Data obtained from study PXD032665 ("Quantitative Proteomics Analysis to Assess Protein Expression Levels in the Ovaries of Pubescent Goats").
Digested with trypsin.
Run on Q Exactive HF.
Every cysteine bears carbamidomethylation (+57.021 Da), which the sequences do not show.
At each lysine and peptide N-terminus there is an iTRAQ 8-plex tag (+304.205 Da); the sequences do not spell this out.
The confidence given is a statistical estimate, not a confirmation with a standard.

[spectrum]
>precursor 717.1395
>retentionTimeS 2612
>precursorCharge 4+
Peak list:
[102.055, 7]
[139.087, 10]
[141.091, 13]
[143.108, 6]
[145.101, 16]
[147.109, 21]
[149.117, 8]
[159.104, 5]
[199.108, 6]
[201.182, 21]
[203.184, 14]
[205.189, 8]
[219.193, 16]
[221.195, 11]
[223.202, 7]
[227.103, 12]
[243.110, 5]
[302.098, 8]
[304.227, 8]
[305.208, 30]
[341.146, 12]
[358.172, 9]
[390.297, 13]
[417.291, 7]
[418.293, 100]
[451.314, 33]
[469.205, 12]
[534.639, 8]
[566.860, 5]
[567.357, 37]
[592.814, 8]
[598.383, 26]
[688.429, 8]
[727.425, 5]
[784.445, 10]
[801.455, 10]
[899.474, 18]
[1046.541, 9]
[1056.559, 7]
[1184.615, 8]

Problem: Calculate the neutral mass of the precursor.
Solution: Using (m/z − 1.00728) × 4, the mass is 2864.529 Da.

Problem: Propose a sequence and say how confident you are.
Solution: IPEGKPENQFAFN(+0.98)GEFK - very strong

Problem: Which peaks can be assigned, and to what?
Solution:
* 451.314 = y1
* 598.383 = y2
* 727.425 = y3
* 784.445 = y4
* 899.474 = y5
* 1046.541 = y6
* 418.293 = b1
* 567.357 = b5²⁺
* 801.455 = b9²⁺
* 390.297 = a1
* 199.108 = internal PE-CO
* 227.103 = internal PE
* 302.098 = internal N(+0.98)GE
* 341.146 = internal PEN
* 469.205 = internal PENQ
* 102.055 = imm(E)
* 305.208 = whole tag

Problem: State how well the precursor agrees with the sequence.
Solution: We calculate m/z 717.1442, so the error is -6.5 ppm.

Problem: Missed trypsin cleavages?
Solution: No.

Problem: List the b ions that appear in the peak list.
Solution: b1, b5 and b9.